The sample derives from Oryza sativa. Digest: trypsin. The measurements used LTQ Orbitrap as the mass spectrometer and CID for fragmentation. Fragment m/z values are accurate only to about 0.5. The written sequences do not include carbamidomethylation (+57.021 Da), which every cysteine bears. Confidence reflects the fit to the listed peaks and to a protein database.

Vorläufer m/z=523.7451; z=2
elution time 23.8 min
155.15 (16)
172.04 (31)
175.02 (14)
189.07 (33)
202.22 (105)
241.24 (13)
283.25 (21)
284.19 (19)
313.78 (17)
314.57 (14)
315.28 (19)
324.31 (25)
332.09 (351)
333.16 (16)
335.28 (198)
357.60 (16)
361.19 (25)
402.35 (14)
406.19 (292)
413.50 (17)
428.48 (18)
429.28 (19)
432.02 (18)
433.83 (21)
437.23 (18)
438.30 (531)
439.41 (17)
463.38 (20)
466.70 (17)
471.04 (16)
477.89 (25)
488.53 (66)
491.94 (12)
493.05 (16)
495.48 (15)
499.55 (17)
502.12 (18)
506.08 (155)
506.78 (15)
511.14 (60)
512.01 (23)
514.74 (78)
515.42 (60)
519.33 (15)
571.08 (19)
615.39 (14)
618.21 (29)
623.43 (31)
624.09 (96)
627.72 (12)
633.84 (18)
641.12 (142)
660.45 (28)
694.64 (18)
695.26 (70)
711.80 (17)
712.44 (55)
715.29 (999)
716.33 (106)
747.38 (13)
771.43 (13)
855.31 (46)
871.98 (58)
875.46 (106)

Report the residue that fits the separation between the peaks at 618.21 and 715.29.
Between the peaks lies a gap of 97.08, matching proline (P), for which the residue mass is 97.05.

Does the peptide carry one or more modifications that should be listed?
Modifications to report: none.

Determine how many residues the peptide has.
Number of residues: 9.

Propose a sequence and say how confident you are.
GNCPVLACR, probability 99%

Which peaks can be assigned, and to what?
{"b2": 172.04, "b3": 332.09, "y2": 335.28, "y3": 406.19, "y7++": 438.30, "b5-NH3": 511.14, "b5-NH3 isotope": 512.01, "parent-H2O++": 514.74, "y5": 618.21, "b6-H2O": 623.43, "b6-NH3": 624.09, "b6": 641.12, "b7-NH3": 695.26, "b7": 712.44, "y6": 715.29, "y6 isotope": 716.33, "b8-NH3": 855.31, "y7": 875.46}

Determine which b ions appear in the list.
b2, b3, b6 and b7.

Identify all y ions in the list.
y2, y3, y5, y6 and y7.

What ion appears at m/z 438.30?
The peak at m/z 438.30 belongs to y7++, i.e. the last 7 residues (CPVLACR), charge 2+.

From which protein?
Os01g0839900 protein (Os01g0839900, A0A8J8Y991), residues 150 to 158.